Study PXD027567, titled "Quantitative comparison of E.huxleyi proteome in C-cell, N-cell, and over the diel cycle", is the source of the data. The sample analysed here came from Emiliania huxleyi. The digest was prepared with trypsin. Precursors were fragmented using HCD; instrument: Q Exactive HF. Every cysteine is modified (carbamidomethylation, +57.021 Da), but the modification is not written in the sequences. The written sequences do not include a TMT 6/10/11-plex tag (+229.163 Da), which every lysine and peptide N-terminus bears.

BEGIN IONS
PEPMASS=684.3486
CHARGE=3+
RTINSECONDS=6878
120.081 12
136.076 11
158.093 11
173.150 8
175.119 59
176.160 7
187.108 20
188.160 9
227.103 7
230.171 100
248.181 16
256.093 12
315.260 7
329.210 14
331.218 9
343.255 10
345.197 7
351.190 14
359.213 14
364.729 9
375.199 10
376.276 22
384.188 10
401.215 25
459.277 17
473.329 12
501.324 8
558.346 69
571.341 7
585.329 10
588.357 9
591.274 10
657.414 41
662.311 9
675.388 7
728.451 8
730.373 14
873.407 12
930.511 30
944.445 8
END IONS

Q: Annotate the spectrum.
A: 175.119 [y1 +R] | 375.199 [y3 +AE] | 591.274 [y5 +SE] | 662.311 [y6 +A] | 459.277 [b3 +GAT] | 558.346 [b4 +V] | 657.414 [b5 +V] | 728.451 [b6 +A] | 930.511 [b8 +SD] | 158.093 [y1-NH3] | 873.407 [y9-CH4SO] | 944.445 [y10-CH4SO] | 230.171 [intact tag]

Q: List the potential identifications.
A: GATVVASDIAGAM(+15.99)ASEAER (confident)

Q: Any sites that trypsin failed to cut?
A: Zero.

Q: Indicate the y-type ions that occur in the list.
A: y1, y3, y5 and y6.

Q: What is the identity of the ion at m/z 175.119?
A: The signal at m/z 175.119 corresponds to y1, namely the last residue (R), charge 1+.

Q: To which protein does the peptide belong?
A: Protoporphyrin IX methyltransferase (MPMT1, R1BRI2), residues 117 to 135 (shared; other genes: 1).